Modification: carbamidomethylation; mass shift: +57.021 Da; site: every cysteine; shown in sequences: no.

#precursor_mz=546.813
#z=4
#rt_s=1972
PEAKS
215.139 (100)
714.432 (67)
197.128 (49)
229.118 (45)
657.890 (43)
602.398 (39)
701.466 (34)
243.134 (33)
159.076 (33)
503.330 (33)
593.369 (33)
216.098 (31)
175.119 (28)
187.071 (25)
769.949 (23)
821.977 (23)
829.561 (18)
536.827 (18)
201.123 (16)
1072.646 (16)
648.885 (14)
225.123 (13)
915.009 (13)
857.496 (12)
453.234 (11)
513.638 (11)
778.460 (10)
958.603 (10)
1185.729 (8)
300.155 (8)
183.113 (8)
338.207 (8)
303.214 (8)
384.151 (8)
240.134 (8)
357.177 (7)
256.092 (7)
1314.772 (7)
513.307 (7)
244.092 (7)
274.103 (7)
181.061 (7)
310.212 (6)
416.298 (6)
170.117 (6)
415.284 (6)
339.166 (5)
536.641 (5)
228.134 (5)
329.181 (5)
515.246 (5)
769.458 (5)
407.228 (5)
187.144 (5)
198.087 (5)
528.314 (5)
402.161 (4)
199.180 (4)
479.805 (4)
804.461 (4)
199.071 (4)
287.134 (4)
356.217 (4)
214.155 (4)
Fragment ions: 175.12 (y1 +R) | 303.21 (y2 +K) | 416.30 (y3 +I) | 503.33 (y4 +S) | 602.40 (y5 +V) | 701.47 (y6 +V) | 829.56 (y7 +K) | 415.28 (y7²⁺) | 958.60 (y8 +E) | 479.81 (y8²⁺) | 1072.65 (y9 +N) | 536.83 (y9²⁺) | 1185.73 (y10 +L) | 593.37 (y10²⁺) | 1314.77 (y11 +E) | 657.89 (y11²⁺) | 714.43 (y12²⁺ +L) | 778.46 (y13²⁺ +Q) | 821.98 (y14²⁺ +S) | 857.50 (y15²⁺ +A) | 915.01 (y16²⁺ +D) | 243.13 (b2 +EI) | 356.22 (b3 +I) | 528.31 (y9-NH3²⁺) | 648.89 (y11-H2O²⁺) | 769.46 (y13-H2O²⁺) | 769.95 (y13-NH3²⁺) | 225.12 (b2-H2O) | 338.21 (b3-H2O) | 453.23 (b4-H2O) | 215.14 (a2) | 159.08 (internal AS) | 183.11 (internal SI-H2O) | 187.07 (internal DA) | 198.09 (internal SQ-H2O) | 201.12 (internal SI) | 216.10 (internal SQ) | 228.13 (internal LN) | 229.12 (internal ID) | 244.09 (internal NE) | 256.09 (internal DAS-H2O) | 274.10 (internal DAS) | 287.13 (internal ASQ) | 300.16 (internal IDA) | 329.18 (internal SQL) | 339.17 (internal ELN-H2O) | 357.18 (internal ELN) | 402.16 (internal DASQ)
Ranking:
#1 EIIDASQLELNEKVVSIKR (prob. 0.99)
Chemical formula: C95H166N26O32
Matched intensity: 87%
From protein: Small ribosomal subunit protein uS5 (rpsE, C7GCY7)
Residues: 4-22
Organism: Roseburia intestinalis
Precursor neutral mass: 2183.223 Da

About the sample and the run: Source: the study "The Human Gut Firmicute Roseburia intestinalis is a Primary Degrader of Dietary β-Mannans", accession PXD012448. Origin (species): Roseburia intestinalis L1-82. The proteins were cleaved with trypsin. Which instrument and fragmentation? Q Exactive and HCD.